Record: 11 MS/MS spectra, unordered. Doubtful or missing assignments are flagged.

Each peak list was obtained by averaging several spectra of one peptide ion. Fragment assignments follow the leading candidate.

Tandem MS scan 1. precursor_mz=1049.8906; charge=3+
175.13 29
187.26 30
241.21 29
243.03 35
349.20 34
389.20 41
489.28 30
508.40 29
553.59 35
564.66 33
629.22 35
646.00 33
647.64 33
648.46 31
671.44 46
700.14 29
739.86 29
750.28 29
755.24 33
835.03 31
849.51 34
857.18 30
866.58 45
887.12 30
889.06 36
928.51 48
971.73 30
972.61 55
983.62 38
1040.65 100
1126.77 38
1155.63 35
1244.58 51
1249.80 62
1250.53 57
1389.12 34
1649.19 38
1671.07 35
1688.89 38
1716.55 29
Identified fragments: 175.13 y1 +R | 972.61 y9 | 1250.53 y11 +YN[+0.9840] | 928.51 b9 | 1126.77 b11 +VV | 857.18 b17(2+) | 739.86 b15-18(2+) or b15-17(2+)
Candidates:
1. LSDVDTTPVVVNGVVFALAYN[+0.9840]GNLTALDLR (prob. 45%)
2. LSDVDTTPVVVN[+0.9840]GVVFALAYNGNLTALDLR (prob. 15%)
3. something else (prob. 40%)
Localization is not certain.

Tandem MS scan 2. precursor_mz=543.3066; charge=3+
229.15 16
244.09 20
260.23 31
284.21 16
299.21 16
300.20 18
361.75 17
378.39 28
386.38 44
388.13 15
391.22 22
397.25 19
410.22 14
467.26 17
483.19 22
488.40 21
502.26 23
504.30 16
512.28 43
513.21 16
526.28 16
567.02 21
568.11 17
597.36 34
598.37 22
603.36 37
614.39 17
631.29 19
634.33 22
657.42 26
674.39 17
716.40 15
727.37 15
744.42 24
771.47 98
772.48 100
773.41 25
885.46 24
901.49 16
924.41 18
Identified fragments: 260.23 y2 +LK | 488.40 y4 +LD | 603.36 y5 +N[+0.9840] | 674.39 y6 +A | 771.47 y7 +P | 386.38 y7(2+) | 299.21 b3 +IQG | 597.36 b7 | 744.42 b8 +F | 504.30 b11-18(2+)
Candidates:
1. IQGIGAGFIPAN[+0.9840]LDLK (prob. 99%)
Elemental formula: C75H122N18O22
Species: Escherichia coli

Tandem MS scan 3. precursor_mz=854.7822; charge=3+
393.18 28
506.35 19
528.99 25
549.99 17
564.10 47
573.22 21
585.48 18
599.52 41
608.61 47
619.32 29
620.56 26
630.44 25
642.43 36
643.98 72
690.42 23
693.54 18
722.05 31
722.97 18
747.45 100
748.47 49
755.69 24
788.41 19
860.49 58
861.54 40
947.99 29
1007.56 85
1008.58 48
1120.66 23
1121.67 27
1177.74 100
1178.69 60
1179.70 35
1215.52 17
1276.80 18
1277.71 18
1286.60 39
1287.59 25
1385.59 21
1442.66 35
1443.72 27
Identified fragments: 393.18 y3 +SMR | 506.35 y4 +L | 619.32 y5 +L | 690.42 y6 +A | 747.45 y7 +G | 860.49 y8 +I | 1007.56 y9 +F | 1120.66 y10 +I | 1177.74 y11 +G | 1276.80 y12 +V | 573.22 b10(2+) | 1215.52 b11 +A | 608.61 b11(2+) | 1286.60 b12 +A | 643.98 b12(2+) | 1385.59 b13 +V | 693.54 b13(2+) | 1442.66 b14 +G | 722.05 b14(2+) | 788.41 a6 | 748.47 y7 13C | 861.54 y8 13C | 1008.58 y9 13C | 1178.69 y11 13C | 1277.71 y12 13C | 1287.59 b12 13C | 1443.72 b14 13C
Candidates:
1. ERPWC[+57.0215]SVGTAAAVGIFIGALLSMR (prob. 99%)
Elemental formula: C114H184N32O31S2
Species: Escherichia coli

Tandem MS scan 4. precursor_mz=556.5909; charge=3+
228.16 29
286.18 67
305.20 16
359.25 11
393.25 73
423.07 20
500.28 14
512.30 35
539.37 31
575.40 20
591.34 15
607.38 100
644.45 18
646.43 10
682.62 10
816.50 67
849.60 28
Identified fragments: 393.25 y3 +AFR | 607.38 y5 +VD | 849.60 y7 +EL | 286.18 b3 +LDG | 305.20 y2-17
Candidates:
1. LDGEMSEGELVDAFR (prob. 90%)
Elemental formula: C70H110N18O27S
Species: Escherichia coli

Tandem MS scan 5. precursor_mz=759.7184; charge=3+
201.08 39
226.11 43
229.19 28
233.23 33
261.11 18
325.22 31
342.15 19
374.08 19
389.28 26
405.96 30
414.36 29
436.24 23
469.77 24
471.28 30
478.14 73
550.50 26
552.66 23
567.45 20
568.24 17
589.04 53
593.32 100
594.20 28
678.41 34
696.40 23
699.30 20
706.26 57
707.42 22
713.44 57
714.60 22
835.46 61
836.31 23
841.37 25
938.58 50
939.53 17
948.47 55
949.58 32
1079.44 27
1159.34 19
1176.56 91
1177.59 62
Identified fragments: 478.14 y4 | 593.32 y5 +N[+0.9840] | 706.26 y6 +I | 835.46 y7 +E | 948.47 y8 +I | 1079.44 y9 +M | 1176.56 y10 +P | 589.04 y10(2+) | 261.11 b2 +FL | 389.28 b3 +K | 713.44 b6 +PLN | 405.96 b7(2+) +P | 938.58 b8 +Q | 469.77 b8(2+) | 696.40 b6-17 | 233.23 a2 | 594.20 y5 13C | 707.42 y6 13C | 714.60 b6 13C | 836.31 y7 13C | 939.53 b8 13C | 949.58 y8 13C | 1177.59 y10 13C
Candidates:
1. FLKPLNPQYPMIEIN[+0.9840]GNC[+57.0215]K (prob. 99%)
Elemental formula: C103H161N25O29S2

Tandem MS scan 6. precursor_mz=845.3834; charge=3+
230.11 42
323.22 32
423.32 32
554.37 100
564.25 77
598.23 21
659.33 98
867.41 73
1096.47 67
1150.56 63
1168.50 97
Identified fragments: 554.37 b5 | 867.41 b8 +IAE | 1096.47 b10 +DN | 323.22 b3-17
Candidates:
1. NPQVDIAEDNAFFPSEYSLSQY (prob. 60%)
2. something else (prob. 40%)

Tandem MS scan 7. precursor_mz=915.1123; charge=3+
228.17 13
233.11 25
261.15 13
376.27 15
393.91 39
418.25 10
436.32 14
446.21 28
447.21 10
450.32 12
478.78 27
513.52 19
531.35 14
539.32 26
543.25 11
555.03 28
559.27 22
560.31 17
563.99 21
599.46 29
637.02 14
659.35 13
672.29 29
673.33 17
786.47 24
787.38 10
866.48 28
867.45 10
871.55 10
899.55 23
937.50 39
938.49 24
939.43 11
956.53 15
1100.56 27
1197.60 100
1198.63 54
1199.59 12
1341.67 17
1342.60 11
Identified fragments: 376.27 y4 | 539.32 y5 +Y | 866.48 y9 | 937.50 y10 +A | 1100.56 y11 +Y | 1197.60 y12 +P | 599.46 y12(2+) | 543.25 b5-17 | 867.45 y9 13C | 938.49 y10 13C | 1198.63 y12 13C
Candidates:
1. N[+0.9840]HGHIINIGSTAGSWPYAGGNVYGATK (prob. 55%)
2. NHGHIIN[+0.9840]IGSTAGSWPYAGGNVYGATK (prob. 25%)
3. NHGHIINIGSTAGSWPYAGGN[+0.9840]VYGATK (prob. 20%)
Localization is not certain.
Species: Escherichia coli

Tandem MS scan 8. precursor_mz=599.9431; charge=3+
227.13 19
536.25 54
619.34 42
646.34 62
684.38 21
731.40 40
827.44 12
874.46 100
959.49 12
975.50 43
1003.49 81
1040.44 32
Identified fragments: 684.38 y11(2+) | 646.34 b6 | 874.46 b8 +ID | 1003.49 b9 +E | 227.13 b2-18
Candidates:
1. FPVSQSIDELM[+15.9949]EAC[+57.0215]R (prob. 90%)
Elemental formula: C75H120N20O27S2
Species: Escherichia coli

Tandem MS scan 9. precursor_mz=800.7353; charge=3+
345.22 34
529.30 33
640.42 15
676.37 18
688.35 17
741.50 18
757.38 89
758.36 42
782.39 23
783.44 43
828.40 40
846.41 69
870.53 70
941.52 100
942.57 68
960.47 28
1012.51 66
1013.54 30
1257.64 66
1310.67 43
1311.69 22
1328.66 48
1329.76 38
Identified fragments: 757.38 y6 | 870.53 y7 +L | 941.52 y8 +A | 1012.51 y9 +A | 1257.64 y12 +SGT | 1328.66 y13 +A | 846.41 b9 | 828.40 b9-18 | 676.37 a7 | 758.36 y6 13C | 942.57 y8 13C | 1013.54 y9 13C | 1329.76 y13 13C
Candidates:
1. EAMVASDAALLASGTAALEC[+57.0215]ML[+6.0201]AK (prob. 90%)
Elemental formula: C94[13C]6H172N26O35S3
Species: Escherichia coli

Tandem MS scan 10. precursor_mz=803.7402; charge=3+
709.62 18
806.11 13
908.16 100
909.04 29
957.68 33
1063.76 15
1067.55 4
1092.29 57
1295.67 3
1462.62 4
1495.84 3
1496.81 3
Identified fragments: 1295.67 y11 | 1495.84 y13 +SI | 806.11 y14(2+) +D | 908.16 y16(2+) +GF | 957.68 y17(2+) +V | 1063.76 y19(2+) +PD | 709.62 y19(3+) | 1092.29 y20(2+) +G | 1496.81 y13 13C
Candidates:
1. LLGPDVGFDSINDRPMAEEL[+6.0201]SK (prob. 90%)
Elemental formula: C98[13C]6H167N27O36S
Species: Escherichia coli

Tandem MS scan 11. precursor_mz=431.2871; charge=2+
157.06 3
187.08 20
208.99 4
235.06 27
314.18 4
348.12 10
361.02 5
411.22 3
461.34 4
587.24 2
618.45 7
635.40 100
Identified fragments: 635.40 y5 | 461.34 b4 | 157.06 y1-18 | 618.45 y5-17 | 208.99 b2-18
Candidates:
1. IIPHLIR (prob. 90%)
Elemental formula: C41H72N12O8
Species: Escherichia coli

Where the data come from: Source species: Escherichia coli. Peptide fragmentation: HCD. Fragment m/z values are accurate only to about 0.5.